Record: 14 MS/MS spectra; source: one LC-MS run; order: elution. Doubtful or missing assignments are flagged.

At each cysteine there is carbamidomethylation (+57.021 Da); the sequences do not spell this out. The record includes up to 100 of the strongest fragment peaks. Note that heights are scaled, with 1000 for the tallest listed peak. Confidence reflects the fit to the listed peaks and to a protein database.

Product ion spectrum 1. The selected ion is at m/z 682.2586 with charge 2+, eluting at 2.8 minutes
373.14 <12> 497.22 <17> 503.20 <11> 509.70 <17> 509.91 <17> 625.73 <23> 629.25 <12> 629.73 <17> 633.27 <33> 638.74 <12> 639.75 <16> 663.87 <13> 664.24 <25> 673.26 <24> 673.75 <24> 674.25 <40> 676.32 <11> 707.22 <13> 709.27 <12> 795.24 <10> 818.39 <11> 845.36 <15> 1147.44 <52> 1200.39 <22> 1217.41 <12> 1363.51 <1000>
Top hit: SEESSHY(ph)STEK
Probability correct: 50%
Other possibilities: SEESSHYS(ph)TEK 15%; SEESS(ph)HYSTEK 10%; SEES(ph)SHYSTEK 5%
The peaks do not settle the modification site.
Source protein: Double-stranded RNA-specific adenosine deaminase (ADAR, P55265)
Precursor neutral mass: 1362.503 Da
Peaks accounted for, assuming the first: [(509.70, "y8^2+"), (629.73, "y10-H2O^2+"), (633.27, "prec-H3PO4^2+"), (638.74, "y10^2+"), (673.26, "prec-H2O^2+"), (673.75, "prec-NH3^2+"), (1147.44, "y9"), (1217.41, "b10"), (1363.51, "prec")]

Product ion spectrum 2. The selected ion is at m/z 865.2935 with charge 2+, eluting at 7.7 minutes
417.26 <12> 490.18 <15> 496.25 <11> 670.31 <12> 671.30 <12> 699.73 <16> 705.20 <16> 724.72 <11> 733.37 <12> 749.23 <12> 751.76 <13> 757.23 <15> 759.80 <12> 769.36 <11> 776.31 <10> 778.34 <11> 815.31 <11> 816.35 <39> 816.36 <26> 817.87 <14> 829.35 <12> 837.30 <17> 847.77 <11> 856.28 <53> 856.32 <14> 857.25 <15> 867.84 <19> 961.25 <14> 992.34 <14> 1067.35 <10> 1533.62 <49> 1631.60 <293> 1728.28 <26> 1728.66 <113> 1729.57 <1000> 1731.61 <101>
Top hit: RS(ph)HDSDDS(ph)DYASSK
Probability correct: 25%
Other possibilities: RSHDS(ph)DDSDY(ph)ASSK 20%; RSHDS(ph)DDS(ph)DYASSK 20%; RS(ph)HDSDDSDY(ph)ASSK 15%
The peaks do not settle the modification site.
Source protein: G patch domain-containing protein 8 (GPATCH8, Q9UKJ3)
Precursor neutral mass: 1728.572 Da
Peaks accounted for, assuming the first: [(670.31, "y6"), (699.73, "b12-H3PO4^2+"), (705.20, "b11^2+"), (837.30, "y7"), (856.28, "prec-H2O^2+"), (1067.35, "y9"), (1729.57, "prec")]

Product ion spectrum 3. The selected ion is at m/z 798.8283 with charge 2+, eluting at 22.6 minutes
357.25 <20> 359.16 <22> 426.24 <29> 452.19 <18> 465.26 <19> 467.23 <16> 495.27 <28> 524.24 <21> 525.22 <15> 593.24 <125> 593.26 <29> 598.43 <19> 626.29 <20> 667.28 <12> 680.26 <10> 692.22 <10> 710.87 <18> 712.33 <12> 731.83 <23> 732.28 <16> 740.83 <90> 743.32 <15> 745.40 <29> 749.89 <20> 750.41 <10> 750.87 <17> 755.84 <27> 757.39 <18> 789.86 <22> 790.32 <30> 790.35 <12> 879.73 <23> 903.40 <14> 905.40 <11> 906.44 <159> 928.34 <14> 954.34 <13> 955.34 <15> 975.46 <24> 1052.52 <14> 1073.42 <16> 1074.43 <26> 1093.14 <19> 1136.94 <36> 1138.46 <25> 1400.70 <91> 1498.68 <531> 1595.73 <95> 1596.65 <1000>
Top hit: RS(ph)SLS(ph)PPSSAYER
Probability correct: 55%
Other possibilities: RSS(ph)LS(ph)PPSSAYER 35%
The peaks do not settle the modification site.
Source protein: Histone-lysine N-methyltransferase SETD2 (SETD2, Q9BYW2)
Precursor neutral mass: 1595.642 Da
Peaks accounted for, assuming the first: [(426.24, "b4-H3PO4"), (467.23, "y3"), (593.24, "b5-H3PO4"), (712.33, "y6"), (790.32, "prec-NH3^2+"), (906.44, "y8"), (954.34, "b8-H2O"), (955.34, "b8-NH3"), (975.46, "y9-H3PO4"), (1073.42, "y9"), (1596.65, "prec")]

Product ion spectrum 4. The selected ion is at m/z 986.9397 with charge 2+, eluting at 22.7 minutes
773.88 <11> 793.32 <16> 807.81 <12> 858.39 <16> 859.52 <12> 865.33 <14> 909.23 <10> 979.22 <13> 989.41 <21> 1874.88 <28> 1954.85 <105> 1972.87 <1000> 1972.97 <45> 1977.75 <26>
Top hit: EQAIGEY(ph)EDLRAENQK
Probability correct: 60%
Other possibilities: none
Precursor neutral mass: 1971.865 Da
Peaks accounted for: [(858.39, "y14^2+"), (1972.87, "prec")]

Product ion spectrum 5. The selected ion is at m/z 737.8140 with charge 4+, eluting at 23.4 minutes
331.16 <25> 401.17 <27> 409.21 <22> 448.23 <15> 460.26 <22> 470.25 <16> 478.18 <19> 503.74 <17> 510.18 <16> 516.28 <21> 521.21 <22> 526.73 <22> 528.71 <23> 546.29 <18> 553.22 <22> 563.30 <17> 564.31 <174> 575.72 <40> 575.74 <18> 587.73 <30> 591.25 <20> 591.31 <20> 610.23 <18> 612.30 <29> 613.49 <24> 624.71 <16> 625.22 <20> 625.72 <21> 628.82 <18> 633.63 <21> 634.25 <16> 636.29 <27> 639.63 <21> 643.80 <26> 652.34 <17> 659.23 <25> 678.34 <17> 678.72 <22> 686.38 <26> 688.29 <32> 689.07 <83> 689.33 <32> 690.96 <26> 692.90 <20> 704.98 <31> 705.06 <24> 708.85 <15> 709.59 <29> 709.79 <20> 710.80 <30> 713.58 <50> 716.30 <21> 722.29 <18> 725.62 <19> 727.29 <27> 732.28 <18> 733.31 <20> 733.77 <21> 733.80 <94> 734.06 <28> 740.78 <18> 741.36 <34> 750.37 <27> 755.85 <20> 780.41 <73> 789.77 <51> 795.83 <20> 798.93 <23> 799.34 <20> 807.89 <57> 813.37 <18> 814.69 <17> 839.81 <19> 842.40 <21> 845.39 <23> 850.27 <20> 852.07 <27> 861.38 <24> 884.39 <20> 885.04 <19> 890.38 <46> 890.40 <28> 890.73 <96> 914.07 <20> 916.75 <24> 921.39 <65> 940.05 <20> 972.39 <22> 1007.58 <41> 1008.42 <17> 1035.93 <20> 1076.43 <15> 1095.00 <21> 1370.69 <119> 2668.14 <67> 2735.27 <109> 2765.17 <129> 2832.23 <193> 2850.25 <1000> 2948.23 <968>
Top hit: LS(ph)PERSSDS(ph)ESNENEPHLPHGVSQR
Probability correct: 40%
Other possibilities: LS(ph)PERSS(ph)DSESNENEPHLPHGVSQR 30%; LS(ph)PERS(ph)SDSESNENEPHLPHGVSQR 10%
The peaks do not settle the modification site.
Precursor neutral mass: 2947.227 Da
Peaks accounted for, assuming the first: [(409.21, "b4-H3PO4"), (546.29, "y5"), (564.31, "y10^2+"), (575.72, "b10-H3PO4^2+"), (624.71, "b10^2+"), (625.22, "b10^2+ isotope"), (625.72, "b10^2+ 2nd isotope"), (628.82, "y11^2+"), (652.34, "b6-H3PO4"), (659.23, "b11-H2O^2+"), (733.31, "prec-H2O^4+"), (740.78, "b13-H3PO4^2+"), (741.36, "y13-H2O^2+"), (750.37, "y13^2+"), (780.41, "y7"), (789.77, "b13^2+"), (814.69, "y21^3+"), (842.40, "y15-NH3^2+"), (1035.93, "b18-H3PO4^2+"), (1370.69, "y12"), (2668.14, "y23"), (2948.23, "prec")]

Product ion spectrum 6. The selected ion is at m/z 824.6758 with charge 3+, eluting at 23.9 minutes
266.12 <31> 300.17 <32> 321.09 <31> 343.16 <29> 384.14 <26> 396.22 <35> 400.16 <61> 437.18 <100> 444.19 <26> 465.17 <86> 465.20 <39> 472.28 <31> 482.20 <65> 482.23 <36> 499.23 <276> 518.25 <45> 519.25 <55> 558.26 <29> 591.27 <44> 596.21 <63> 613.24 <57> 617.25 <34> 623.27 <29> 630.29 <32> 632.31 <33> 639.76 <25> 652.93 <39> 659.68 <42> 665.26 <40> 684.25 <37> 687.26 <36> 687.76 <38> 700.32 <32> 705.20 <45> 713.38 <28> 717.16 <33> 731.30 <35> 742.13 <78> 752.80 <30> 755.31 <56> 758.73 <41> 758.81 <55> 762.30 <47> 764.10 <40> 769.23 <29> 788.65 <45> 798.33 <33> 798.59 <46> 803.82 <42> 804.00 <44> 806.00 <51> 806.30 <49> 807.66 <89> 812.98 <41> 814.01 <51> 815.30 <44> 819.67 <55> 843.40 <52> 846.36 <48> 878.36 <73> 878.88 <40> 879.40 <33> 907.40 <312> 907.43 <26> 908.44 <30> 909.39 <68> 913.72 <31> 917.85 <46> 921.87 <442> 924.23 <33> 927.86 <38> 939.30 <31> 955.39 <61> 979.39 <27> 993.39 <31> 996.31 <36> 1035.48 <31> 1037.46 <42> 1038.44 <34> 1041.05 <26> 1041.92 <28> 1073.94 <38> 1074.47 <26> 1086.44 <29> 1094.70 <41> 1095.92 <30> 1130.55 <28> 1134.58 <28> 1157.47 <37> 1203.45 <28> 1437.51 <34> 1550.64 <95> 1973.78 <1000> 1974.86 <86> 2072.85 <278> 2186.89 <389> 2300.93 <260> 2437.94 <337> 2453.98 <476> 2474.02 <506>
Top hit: GNNNVMSNYEAY(ph)KPSTGAM(ox)GDR
Probability correct: 60%
Other possibilities: GNNNVMSNY(ph)EAYKPSTGAM(ox)GDR 30%
The peaks do not settle the modification site.
Source protein: ATP-dependent RNA helicase DDX42 (DDX42, Q86XP3)
Precursor neutral mass: 2471.006 Da
Peaks accounted for, assuming the first: [(343.16, "internal PSTG"), (400.16, "b4"), (482.20, "b5-NH3"), (499.23, "b5"), (518.25, "y10^2+"), (558.26, "y6-CH4SO"), (613.24, "b6-NH3"), (639.76, "y11^2+"), (843.40, "y9-CH4SO"), (846.36, "y15-CH4SO^2+"), (878.36, "y15^2+"), (907.40, "y9"), (921.87, "y16^2+"), (1437.51, "b12"), (1973.78, "y17"), (2072.85, "y18"), (2186.89, "y19"), (2300.93, "y20")]

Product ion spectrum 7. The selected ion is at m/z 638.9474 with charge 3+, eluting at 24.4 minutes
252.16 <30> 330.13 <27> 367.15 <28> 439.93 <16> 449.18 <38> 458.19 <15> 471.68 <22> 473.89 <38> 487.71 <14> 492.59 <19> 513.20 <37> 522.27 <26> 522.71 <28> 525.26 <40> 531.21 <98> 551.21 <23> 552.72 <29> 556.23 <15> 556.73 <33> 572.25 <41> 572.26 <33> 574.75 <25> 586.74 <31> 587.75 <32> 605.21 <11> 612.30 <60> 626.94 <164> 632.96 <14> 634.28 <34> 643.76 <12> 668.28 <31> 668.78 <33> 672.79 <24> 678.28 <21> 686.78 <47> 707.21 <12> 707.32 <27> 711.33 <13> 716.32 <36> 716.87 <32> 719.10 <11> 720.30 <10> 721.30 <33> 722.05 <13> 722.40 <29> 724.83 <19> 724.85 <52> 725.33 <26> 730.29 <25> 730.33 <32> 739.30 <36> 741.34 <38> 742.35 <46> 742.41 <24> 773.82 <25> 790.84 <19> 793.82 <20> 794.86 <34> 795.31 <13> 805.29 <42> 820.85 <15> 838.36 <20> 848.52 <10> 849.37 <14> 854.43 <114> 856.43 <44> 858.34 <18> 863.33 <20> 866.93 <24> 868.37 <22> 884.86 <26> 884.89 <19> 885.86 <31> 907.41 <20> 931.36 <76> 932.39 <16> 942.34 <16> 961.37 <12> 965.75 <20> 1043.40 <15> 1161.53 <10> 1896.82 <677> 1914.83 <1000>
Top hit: EAEHLY(ph)HTLESSYQK
Probability correct: 99%
Other possibilities: none
Calculated monoisotopic mass: 1913.8197 Da
Source protein: CLIP-associating protein 1 (CLASP1, Q7Z460)
Precursor neutral mass: 1913.820 Da
Peaks accounted for: [(330.13, "b3"), (449.18, "b4-H2O"), (471.68, "b7-H2O^2+"), (525.26, "y4"), (531.21, "b8^2+"), (587.75, "b9^2+"), (612.30, "y5"), (668.28, "y10^2+"), (668.78, "y10^2+ isotope"), (686.78, "b11-H2O^2+"), (716.32, "y11-NH3^2+"), (724.83, "y11^2+"), (725.33, "y11^2+ isotope"), (730.29, "b12-H2O^2+"), (739.30, "b12^2+"), (741.34, "y6"), (805.29, "b6-H2O"), (820.85, "b13^2+"), (849.37, "y13-NH3^2+"), (854.43, "y7"), (884.86, "b14^2+"), (884.89, "y14-NH3^2+"), (942.34, "b7-H2O"), (1043.40, "b8-H2O"), (1914.83, "prec")]

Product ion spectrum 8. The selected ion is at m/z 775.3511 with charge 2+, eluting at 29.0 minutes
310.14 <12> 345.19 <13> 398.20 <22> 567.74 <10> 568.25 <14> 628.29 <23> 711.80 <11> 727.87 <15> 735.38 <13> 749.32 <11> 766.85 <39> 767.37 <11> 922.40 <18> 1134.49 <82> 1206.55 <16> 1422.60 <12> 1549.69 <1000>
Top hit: KSEAPDYY(ph)EVIR
Probability correct: 30%
Other possibilities: KSEAPDY(ph)YEVIR 30%
The peaks do not settle the modification site.
Precursor neutral mass: 1548.688 Da
Peaks accounted for, assuming the first: [(398.20, "b4-H2O"), (567.74, "y8^2+"), (628.29, "b6"), (766.85, "prec-NH3^2+"), (922.40, "y6"), (1134.49, "y8"), (1549.69, "prec")]

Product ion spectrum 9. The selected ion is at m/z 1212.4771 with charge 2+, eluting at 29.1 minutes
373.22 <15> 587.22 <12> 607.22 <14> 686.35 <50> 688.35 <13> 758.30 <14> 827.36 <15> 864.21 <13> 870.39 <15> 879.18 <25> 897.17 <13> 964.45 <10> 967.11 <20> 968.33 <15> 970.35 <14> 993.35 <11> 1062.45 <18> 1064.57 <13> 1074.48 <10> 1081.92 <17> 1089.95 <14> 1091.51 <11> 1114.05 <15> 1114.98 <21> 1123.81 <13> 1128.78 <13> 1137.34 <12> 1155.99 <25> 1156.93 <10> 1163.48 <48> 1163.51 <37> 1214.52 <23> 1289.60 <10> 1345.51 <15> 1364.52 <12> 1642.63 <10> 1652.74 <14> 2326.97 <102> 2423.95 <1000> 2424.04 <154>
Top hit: S(ph)CDELSPVS(ph)PTQGGYPSEPTR
Probability correct: 75%
Other possibilities: SCDELS(ph)PVS(ph)PTQGGYPSEPTR 10%
The peaks do not settle the modification site.
Source protein: Protein TANC2 (TANC2, Q9HCD6)
Precursor neutral mass: 2422.940 Da
Peaks accounted for, assuming the first: [(373.22, "y3"), (587.22, "b5-H3PO4"), (686.35, "y6"), (870.39, "y16^2+"), (968.33, "b8"), (1074.48, "y10-NH3"), (1091.51, "y10"), (1163.48, "prec-H3PO4^2+"), (1289.60, "y12"), (1652.74, "y15"), (2423.95, "prec")]

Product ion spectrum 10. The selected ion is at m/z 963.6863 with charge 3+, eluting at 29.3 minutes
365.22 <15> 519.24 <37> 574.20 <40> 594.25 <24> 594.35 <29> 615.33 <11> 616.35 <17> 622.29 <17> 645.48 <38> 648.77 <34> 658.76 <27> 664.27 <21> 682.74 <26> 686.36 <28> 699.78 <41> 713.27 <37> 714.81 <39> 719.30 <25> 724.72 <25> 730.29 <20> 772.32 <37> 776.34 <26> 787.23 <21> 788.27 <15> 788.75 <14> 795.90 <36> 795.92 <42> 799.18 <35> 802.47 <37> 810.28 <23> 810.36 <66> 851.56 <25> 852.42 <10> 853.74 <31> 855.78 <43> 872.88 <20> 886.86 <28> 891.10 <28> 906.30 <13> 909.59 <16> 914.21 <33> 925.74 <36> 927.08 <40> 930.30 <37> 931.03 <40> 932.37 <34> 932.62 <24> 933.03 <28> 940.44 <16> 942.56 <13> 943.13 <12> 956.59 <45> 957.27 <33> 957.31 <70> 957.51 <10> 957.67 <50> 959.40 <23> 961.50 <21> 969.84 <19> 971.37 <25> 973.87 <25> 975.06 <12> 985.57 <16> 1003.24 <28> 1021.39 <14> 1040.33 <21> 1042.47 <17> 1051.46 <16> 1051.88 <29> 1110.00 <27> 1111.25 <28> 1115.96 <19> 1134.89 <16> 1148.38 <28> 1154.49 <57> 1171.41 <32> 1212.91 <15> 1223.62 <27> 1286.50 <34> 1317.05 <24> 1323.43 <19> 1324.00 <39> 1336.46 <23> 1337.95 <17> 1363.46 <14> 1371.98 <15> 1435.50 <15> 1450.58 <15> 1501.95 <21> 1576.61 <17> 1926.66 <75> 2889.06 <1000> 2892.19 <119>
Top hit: SKDY(ph)DVY(ph)SDNDICSQESEDNFAK
Probability correct: 30%
Other possibilities: S(ph)KDYDVY(ph)SDNDICSQESEDNFAK 30%; SKDY(ph)DVYS(ph)DNDICSQESEDNFAK 15%; S(ph)KDYDVYS(ph)DNDICSQESEDNFAK 5%
The peaks do not settle the modification site.
Precursor neutral mass: 2888.037 Da
Peaks accounted for, assuming the first: [(365.22, "y3"), (574.20, "b4"), (648.77, "y11-H2O^2+"), (788.27, "b12^2+"), (810.36, "y7"), (931.03, "prec-H3PO4^3+"), (1148.38, "b18^2+"), (1154.49, "y10"), (1336.46, "b21^2+"), (1363.46, "b22-NH3^2+"), (1371.98, "b22^2+"), (2889.06, "prec")]

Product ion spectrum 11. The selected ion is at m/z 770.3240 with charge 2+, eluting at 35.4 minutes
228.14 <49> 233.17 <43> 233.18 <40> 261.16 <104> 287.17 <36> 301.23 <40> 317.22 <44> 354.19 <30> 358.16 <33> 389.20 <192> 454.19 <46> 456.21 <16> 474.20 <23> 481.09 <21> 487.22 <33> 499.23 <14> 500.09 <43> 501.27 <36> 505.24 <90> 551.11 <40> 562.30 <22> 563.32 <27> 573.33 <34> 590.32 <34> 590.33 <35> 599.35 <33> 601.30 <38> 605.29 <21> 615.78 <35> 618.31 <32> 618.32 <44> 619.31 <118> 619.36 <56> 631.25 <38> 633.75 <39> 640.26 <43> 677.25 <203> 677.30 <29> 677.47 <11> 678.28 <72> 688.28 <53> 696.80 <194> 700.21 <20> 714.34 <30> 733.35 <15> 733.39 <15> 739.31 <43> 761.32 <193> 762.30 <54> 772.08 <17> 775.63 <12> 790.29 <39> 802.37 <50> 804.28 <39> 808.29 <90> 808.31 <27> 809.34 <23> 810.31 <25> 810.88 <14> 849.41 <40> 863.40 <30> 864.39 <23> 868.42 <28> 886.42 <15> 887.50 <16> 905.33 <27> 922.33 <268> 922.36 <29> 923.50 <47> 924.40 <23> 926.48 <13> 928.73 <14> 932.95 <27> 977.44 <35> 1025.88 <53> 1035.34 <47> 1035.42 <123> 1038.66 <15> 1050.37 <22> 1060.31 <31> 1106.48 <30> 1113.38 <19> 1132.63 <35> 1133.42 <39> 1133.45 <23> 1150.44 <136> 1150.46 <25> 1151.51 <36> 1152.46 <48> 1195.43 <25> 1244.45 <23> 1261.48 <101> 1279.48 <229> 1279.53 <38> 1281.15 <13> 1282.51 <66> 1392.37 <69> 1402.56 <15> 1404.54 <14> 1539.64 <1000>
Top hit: FIEDLNMY(ph)EASK
Probability correct: 99%
Other possibilities: none
Calculated monoisotopic mass: 1538.6364 Da
Source protein: LIM domain-containing protein 1 (LIMD1, Q9UGP4)
Precursor neutral mass: 1538.633 Da
Peaks accounted for: [(233.17, "a2"), (261.16, "b2"), (287.17, "y3-H2O"), (358.16, "internal IED"), (474.20, "internal DLNM"), (487.22, "b4-H2O"), (505.24, "b4"), (590.32, "a5"), (618.31, "b5"), (631.25, "y10-H2O^2+"), (640.26, "y10^2+"), (677.25, "y5"), (688.28, "y11-NH3^2+"), (696.80, "y11^2+"), (714.34, "b6-H2O"), (761.32, "prec-H2O^2+"), (790.29, "y6-H2O"), (808.29, "y6"), (863.40, "b7"), (905.33, "y7-NH3"), (922.33, "y7"), (1035.42, "y8"), (1133.42, "y9-NH3"), (1150.44, "y9"), (1261.48, "y10-H2O"), (1279.48, "y10"), (1539.64, "prec")]

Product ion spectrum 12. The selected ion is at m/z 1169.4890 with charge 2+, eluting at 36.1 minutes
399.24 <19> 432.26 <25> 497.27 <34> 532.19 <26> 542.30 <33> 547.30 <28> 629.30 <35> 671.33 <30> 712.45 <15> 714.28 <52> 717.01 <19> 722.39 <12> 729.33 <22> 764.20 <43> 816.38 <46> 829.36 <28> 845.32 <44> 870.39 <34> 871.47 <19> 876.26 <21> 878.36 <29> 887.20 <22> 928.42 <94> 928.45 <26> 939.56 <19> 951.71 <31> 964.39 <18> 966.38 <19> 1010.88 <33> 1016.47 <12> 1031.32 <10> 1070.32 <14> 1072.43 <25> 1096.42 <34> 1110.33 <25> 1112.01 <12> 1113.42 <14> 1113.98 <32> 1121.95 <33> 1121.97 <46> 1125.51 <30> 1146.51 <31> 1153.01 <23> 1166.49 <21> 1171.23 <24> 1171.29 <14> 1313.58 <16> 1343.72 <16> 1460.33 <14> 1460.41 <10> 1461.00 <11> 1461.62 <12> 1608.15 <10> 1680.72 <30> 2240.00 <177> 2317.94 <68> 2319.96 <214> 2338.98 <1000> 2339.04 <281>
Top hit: VAELEEEQSQGSSSYS(ph)DWVK
Probability correct: 65%
Other possibilities: VAELEEEQSQGSSS(ph)YSDWVK 10%; VAELEEEQSQGSSSY(ph)SDWVK 10%
The peaks do not settle the modification site.
Source protein: Microtubule-associated protein 1A (MAP1A, P78559)
Precursor neutral mass: 2336.963 Da
Peaks accounted for, assuming the first: [(432.26, "y3"), (547.30, "y4"), (671.33, "b6"), (714.28, "y5"), (928.42, "b8"), (964.39, "y7"), (1125.51, "b10-H2O"), (1461.62, "b14")]

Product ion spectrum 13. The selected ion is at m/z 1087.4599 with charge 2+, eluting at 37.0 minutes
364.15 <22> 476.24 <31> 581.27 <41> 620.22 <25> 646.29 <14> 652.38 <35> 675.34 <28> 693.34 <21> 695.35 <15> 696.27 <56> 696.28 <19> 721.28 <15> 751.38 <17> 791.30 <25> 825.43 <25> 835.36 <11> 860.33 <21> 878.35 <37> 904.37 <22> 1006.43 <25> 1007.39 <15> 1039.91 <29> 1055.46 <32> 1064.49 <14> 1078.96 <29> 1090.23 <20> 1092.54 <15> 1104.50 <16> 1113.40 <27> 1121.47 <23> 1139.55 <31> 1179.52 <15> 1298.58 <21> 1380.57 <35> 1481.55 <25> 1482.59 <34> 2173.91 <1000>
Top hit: YSESLLCSNLESATYS(ph)NR
Probability correct: 25%
Other possibilities: YSESLLCSNLESATY(ph)SNR 20%; YSESLLCSNLESAT(ph)YSNR 10%
The peaks do not settle the modification site.
Precursor neutral mass: 2172.905 Da
Peaks accounted for, assuming the first: [(675.34, "b6-H2O"), (693.34, "b6"), (791.30, "y6"), (835.36, "b7-H2O"), (860.33, "y7-H2O"), (878.35, "y7"), (1007.39, "y8"), (1078.96, "prec-NH3^2+"), (1481.55, "y12"), (2173.91, "prec")]

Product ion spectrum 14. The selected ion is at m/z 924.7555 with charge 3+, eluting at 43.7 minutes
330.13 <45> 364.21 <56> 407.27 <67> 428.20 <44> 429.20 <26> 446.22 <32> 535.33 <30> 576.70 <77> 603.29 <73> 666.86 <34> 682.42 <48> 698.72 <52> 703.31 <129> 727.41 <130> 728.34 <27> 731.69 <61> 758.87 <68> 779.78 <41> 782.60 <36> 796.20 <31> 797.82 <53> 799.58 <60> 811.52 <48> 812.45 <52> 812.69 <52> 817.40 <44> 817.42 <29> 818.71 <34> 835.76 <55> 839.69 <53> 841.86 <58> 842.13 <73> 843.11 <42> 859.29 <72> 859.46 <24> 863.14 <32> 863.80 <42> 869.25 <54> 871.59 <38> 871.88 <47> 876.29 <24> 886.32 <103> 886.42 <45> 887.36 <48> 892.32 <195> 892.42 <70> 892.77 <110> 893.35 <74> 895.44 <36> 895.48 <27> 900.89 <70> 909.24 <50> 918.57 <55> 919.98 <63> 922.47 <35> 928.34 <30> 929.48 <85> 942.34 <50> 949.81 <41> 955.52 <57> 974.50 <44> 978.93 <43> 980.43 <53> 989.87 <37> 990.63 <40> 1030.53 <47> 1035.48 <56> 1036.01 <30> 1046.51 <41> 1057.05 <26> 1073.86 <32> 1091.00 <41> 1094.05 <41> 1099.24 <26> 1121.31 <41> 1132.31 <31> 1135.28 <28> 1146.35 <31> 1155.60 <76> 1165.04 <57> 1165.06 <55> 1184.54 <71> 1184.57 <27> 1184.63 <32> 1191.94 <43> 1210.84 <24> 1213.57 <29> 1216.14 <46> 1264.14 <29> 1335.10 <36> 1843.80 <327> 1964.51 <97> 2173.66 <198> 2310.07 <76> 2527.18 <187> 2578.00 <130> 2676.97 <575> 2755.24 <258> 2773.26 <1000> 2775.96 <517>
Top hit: NMTVEQLLTGS(ph)PTS(ph)PTVEPEKPTR
Probability correct: 45%
Other possibilities: NMTVEQLLTGSPTS(ph)PT(ph)VEPEKPTR 15%; NMTVEQLLTGSPT(ph)S(ph)PTVEPEKPTR 10%; NMTVEQLLTGS(ph)PTSPT(ph)VEPEKPTR 10%
The peaks do not settle the modification site.
Precursor neutral mass: 2771.245 Da
Peaks accounted for, assuming the first: [(364.21, "y6^2+"), (428.20, "b4-H2O"), (703.31, "b6"), (727.41, "y6"), (871.88, "y15^2+"), (929.48, "b8"), (955.52, "y8"), (978.93, "y17^2+"), (1030.53, "b9"), (1035.48, "y18^2+"), (1091.00, "y19-NH3^2+"), (1213.57, "y21^2+"), (1843.80, "y16"), (2310.07, "y20-NH3"), (2527.18, "y22")]

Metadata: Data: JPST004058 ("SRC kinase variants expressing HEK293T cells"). Source species: Homo sapiens. The proteins were cleaved with trypsin.